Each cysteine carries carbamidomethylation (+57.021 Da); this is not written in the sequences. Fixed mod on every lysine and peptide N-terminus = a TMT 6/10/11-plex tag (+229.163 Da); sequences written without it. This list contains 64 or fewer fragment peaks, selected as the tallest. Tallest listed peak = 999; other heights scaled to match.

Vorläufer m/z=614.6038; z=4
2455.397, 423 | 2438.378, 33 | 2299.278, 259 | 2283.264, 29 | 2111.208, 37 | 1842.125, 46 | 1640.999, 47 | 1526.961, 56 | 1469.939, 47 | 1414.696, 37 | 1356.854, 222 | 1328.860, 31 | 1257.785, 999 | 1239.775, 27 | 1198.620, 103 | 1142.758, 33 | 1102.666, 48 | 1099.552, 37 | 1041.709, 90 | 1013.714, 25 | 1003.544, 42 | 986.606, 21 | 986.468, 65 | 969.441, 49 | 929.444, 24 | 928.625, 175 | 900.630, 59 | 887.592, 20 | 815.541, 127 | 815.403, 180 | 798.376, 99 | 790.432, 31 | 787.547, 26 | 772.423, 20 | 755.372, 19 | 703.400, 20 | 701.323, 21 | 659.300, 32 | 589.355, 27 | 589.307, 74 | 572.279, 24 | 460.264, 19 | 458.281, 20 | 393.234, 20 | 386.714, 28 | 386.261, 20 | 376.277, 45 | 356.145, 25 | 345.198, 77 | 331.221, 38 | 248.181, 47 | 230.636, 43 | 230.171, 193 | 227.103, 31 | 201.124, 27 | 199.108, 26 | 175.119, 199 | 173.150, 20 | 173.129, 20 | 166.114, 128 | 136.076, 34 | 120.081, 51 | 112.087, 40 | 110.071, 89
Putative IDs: {"DLKIITDVIGNPEEERR": "99%"}
Modified residues: only the fixed ones
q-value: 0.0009
Order taken from the database: P12-E13
Marked peaks:
1257.79,b7+
2455.40,parent+
1356.85,b8+
175.12,y1+
230.17,tag ion
815.40,y6+
928.63,b4+
166.11,y2++
815.54,b3+
1198.62,y10+
798.38,y6-NH3+
1041.71,b5+
345.20,b1+
589.31,y4+
986.47,y8+
900.63,a4+
1526.96,b10+
969.44,y8-NH3+
1469.94,b9+
1641.00,b11+
230.64,y3++
112.09,imm. R-NH3
331.22,y2+
1099.55,y9+
2111.21,y16+
1414.70,y12+
1142.76,b6+
1328.86,a8+
227.10,PE internal
1239.78,b7-H2O+
199.11,PE-CO internal
787.55,a3+
356.15,PEE internal
1013.71,a5+
572.28,y4-NH3+
929.44,y7+
701.32,y5-NH3+
458.28,b2+
460.26,y3+

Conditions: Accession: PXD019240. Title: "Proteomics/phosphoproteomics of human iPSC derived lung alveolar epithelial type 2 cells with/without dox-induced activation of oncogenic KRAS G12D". The sample was sourced from Homo sapiens. Recorded for this sample: strain: iPSC line with NKX2-1 GFP and SFTPC tdTomato reporters; material: iPSC-derived alveolar epithelial type 2 cells; genotype: doxycycline-inducible KRAS G12D in AAVS1; extract: whole proteome; tmt mix: doxycycline vs vehicle. Protein digestion was performed with trypsin. Data were collected on Q Exactive HF-X. Where isotope peaks gave a fragment's charge, it was converted to its singly charged m/z.